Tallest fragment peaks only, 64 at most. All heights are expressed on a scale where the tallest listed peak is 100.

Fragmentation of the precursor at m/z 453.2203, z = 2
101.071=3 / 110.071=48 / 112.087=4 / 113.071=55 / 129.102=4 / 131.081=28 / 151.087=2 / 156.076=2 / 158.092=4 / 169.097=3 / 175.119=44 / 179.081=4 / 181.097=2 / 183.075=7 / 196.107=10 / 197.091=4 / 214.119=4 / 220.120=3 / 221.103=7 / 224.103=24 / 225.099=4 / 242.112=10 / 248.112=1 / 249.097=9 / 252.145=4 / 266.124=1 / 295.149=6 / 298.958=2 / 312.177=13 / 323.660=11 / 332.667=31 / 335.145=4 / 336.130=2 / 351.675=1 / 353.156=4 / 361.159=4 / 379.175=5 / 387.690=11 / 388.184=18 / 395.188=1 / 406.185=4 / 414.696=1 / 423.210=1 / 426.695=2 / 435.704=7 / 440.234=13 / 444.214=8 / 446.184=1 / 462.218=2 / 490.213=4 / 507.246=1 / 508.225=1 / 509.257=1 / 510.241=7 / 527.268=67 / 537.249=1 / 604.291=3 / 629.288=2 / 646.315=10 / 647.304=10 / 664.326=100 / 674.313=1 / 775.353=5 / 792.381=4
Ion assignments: 101.071 immonium Q, 110.071 immonium H, 112.087 immonium R-NH3, 158.092 y1-NH3, 175.119 y1, 214.119 a2, 224.103 b2-H2O, 225.099 internal HS, 242.112 b2, 266.124 internal QH, 295.149 y2-NH3, 312.177 y2, 323.660 y5-H2O 2+, 332.667 y5 2+, 335.145 internal QHS-H2O, 353.156 internal QHS, 361.159 b3-H2O, 379.175 b3, 387.690 y6-H2O 2+, 388.184 y6-NH3 2+, 423.210 y3-NH3, 440.234 y3, 444.214 prec-H2O 2+, 490.213 internal HSQH, 509.257 y4-H2O, 510.241 y4-NH3, 527.268 y4, 646.315 y5-H2O, 647.304 y5-NH3, 664.326 y5, 775.353 y6-NH3, 792.381 y6
Top hit: (+42.01)-AQHSQHR
Assignment confidence: fairly high
Alternative assignments: none
Modified residues: acetylation on the N-terminus; Elemental formula: C36H56N16O12; Calculated mass: 904.4264 Da; Matched intensity: 73%

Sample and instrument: The sample derives from Homo sapiens. Recorded for this sample: run type: fraction series; material: kidney cortex biopsy, pooled; fraction: gel slice 12. Proteins were digested with trypsin. Acquisition instrument: Q Exactive HF.